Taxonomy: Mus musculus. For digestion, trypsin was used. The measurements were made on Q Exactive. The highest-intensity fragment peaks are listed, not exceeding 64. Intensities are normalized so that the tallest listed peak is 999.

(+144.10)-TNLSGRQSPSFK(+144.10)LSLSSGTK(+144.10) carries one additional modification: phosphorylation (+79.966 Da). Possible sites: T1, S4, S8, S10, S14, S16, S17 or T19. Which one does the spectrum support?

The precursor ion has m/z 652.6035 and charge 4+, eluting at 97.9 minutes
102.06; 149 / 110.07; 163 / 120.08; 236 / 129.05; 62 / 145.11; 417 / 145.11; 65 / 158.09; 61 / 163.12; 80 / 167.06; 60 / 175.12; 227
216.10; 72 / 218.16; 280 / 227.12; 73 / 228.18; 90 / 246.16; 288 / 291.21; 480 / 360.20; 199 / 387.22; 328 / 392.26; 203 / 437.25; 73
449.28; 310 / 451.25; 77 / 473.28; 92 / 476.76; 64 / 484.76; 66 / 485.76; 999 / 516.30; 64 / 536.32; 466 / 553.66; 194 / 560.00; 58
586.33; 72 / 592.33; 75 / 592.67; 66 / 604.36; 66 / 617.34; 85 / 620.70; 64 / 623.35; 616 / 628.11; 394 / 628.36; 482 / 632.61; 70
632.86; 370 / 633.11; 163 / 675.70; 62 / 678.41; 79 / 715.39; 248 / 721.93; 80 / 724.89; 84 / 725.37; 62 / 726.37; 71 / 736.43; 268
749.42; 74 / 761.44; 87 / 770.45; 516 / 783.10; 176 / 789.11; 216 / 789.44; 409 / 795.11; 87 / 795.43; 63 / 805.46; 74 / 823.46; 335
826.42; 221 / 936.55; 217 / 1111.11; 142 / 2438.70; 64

ion(s): y11 2+ at 721.93 and y12 2+ at 770.45 | fits: S8 | does not fit: S10. There is a fit between b6 2+ at 387.22, b7 2+ at 451.25 and b5 at 617.34 and S8, and none between b6 2+ at 387.22, b7 2+ at 451.25 and b5 at 617.34 and S4. Supporting ion data: y12 2+ at 770.45, y7 at 823.46 and y8 at 936.55. Fit: S8, not S14. The modification is assigned to S8: (+144.10)-TNLSGRQS(+79.97)PSFK(+144.10)LSLSSGTK(+144.10).

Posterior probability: 0.99
Labelled peaks:
y1	291.21
y2	392.26
y3	449.28
y4	536.32
y5	623.35
y6	736.43
y7	823.46
y8	936.55
y10 2+	678.41
y11 2+	721.93
y12 2+	770.45
b1	246.16
b2	360.20
b3	473.28
b5	617.34
b6 2+	387.22
b7 2+	451.25
y7-H2O	805.46
b8-H3PO4 2+	485.76
a1	218.16
precursor-H3PO4 4+	628.11
PSFK(+144.10) internal	604.36
imm F	120.08
whole tag	145.11
precursor-H3PO4 4+ isotope	628.36